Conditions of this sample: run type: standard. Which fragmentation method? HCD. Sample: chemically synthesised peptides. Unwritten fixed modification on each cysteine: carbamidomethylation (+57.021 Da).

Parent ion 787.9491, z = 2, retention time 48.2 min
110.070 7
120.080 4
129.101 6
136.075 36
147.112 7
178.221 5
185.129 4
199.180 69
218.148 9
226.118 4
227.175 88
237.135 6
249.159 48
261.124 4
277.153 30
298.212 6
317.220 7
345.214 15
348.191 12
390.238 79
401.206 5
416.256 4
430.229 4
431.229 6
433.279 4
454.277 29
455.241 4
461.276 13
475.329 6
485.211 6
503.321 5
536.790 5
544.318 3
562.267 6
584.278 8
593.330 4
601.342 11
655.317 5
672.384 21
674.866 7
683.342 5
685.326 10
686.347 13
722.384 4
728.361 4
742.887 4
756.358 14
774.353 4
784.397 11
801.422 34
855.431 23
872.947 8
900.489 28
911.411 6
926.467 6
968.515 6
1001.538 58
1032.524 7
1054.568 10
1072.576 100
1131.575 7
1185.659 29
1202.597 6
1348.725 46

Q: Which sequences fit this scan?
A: IIYIATVEAFHVAK (very strong)

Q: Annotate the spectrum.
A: y1 = 147.11, y2 = 218.15, y3 = 317.22, y4 = 454.28, y5 = 601.34, y6 = 672.38, y7 = 801.42, y8 = 900.49, y9 = 1001.54, y10 = 1072.58, y10²⁺ = 536.79, y11 = 1185.66, y11²⁺ = 593.33, y12 = 1348.73, y12²⁺ = 674.87, b2 = 227.18, b3 = 390.24, b4 = 503.32, y1-H2O = 129.10, y7-NH3 = 784.40, y10-H2O = 1054.57, a2 = 199.18, a4 = 475.33, IA internal = 185.13, HV internal = 237.14, IY-CO internal = 249.16, IY internal = 277.15, YIA internal = 348.19, AFHV internal = 455.24, IYIA internal = 461.28, EAFH internal = 485.21, immonium H = 110.07, immonium F = 120.08, immonium Y = 136.08